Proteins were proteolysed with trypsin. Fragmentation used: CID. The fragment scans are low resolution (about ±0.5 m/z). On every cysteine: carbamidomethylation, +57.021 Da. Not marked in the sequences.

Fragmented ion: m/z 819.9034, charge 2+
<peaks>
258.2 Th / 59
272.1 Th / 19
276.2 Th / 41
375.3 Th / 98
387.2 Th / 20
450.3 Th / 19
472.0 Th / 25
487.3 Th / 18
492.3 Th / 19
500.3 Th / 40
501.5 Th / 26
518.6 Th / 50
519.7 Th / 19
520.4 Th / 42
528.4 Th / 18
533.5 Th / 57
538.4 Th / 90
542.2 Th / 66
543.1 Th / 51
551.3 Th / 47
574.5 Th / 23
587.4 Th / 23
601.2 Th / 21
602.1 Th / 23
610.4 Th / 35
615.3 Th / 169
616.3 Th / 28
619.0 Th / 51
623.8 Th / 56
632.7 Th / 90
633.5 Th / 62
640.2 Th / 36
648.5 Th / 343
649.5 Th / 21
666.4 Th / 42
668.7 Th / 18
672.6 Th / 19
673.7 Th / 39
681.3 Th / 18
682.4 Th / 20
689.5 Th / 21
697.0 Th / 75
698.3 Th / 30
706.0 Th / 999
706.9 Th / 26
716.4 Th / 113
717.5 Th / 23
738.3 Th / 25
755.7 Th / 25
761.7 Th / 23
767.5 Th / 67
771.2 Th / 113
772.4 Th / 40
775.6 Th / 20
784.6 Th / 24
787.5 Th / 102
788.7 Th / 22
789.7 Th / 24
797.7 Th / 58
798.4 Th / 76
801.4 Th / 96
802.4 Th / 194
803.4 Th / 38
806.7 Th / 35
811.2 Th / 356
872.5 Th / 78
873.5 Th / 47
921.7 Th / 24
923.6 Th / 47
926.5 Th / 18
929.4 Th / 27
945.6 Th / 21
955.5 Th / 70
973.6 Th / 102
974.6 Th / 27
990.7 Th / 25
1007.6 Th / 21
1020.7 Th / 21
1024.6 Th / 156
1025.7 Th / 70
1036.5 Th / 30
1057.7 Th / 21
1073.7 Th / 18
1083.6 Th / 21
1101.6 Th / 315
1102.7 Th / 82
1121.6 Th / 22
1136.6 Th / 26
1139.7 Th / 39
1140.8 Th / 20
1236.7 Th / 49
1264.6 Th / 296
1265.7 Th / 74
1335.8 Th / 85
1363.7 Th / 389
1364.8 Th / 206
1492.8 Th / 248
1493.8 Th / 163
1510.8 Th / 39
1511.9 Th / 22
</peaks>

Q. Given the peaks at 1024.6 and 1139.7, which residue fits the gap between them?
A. The gap equals 115.1 and corresponds to aspartate (D), which has a residue mass of 115.0.

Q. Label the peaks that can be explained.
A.
mz,ion
276.2,y2
375.3,y3
538.4,y4
666.4,y5
767.5,y6
923.6,y8
1024.6,y9
1139.7,y10
648.5,y11++
706.0,y12++
500.3,b4
615.3,b5
716.4,b6
872.5,b8
973.6,b9
1101.6,b10
1264.6,b11
1363.7,b12
1492.8,b13
258.2,y2-H2O
520.4,y4-H2O
1007.6,y9-NH3
1121.6,y10-H2O
798.4,b7-NH3
955.5,b9-H2O
1083.6,b10-H2O
587.4,a5
787.5,a7
1236.7,a11
1335.8,a12
811.2,precursor-H2O++
616.3,b5 isotope
717.5,b6 isotope
873.5,b8 isotope
974.6,b9 isotope
1025.7,y9 isotope
1102.7,b10 isotope
1140.8,y10 isotope
1265.7,b11 isotope
1364.8,b12 isotope
1493.8,b13 isotope

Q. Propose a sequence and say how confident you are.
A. VEDRDTVGTQYVEK
Match probability: 99%
Competing matches: none close